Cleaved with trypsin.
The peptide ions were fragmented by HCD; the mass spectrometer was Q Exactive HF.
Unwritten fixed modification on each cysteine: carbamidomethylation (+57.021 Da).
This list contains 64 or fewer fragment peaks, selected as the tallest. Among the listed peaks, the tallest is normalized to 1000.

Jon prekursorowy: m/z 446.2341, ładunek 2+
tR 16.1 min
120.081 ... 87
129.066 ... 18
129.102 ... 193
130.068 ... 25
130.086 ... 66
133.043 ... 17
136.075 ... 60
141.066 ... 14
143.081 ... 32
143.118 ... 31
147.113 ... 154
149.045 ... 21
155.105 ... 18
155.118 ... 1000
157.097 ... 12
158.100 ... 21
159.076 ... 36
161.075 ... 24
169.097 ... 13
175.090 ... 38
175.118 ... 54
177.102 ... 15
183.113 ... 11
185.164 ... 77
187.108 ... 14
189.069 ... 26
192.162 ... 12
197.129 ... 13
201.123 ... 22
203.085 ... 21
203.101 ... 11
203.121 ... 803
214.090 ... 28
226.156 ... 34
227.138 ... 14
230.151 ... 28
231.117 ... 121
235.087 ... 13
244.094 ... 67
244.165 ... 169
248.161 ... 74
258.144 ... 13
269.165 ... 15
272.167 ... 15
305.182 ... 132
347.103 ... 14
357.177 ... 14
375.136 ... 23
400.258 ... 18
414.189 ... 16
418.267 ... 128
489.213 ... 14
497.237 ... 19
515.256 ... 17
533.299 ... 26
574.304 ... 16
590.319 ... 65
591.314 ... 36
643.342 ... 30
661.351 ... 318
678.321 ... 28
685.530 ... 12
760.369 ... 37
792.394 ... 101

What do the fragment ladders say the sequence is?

The 2+ precursor at m/z 446.2341 corresponds to a neutral mass of 890.454 Da.

For the y series, read from the C-terminus and start from water plus a proton (19.018):
y1 147.113: +128.095 = K
y2 248.161: +101.048 = T
y3 305.182: +57.021 = G
y4 418.267: +113.085 = L/I
y5 533.299: +115.032 = D
y6 590.319: +57.020 = G
y7 661.351: +71.032 = A
y8 792.394: +131.043 = M
Going from the last y ion to the whole peptide (MH+): 99.07 = V

Spectrum assigned to VMAGDLGTK (calc. 890.453 Da). The ladders do not distinguish L from I.

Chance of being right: 99%
Annotation:
203.121 a2+
661.351 y7+
129.102 y1-H2O+
147.113 y1+
305.182 y3+
418.267 y4+
231.117 b2+
792.394 y8+
248.161 y2+
244.094 int(AGD)
130.086 y1-NH3+
590.319 y6+
175.090 int(MA-CO)
159.076 int(GT)
643.342 y7-H2O+
230.151 y2-H2O+
533.299 y5+
375.136 int(MAGD)
201.123 y4-NH3++
203.085 int(MA)
129.066 int(AG)
400.258 y4-H2O+
141.066 int(GT-H2O)
357.177 int(AGDL)
258.144 y5-H2O++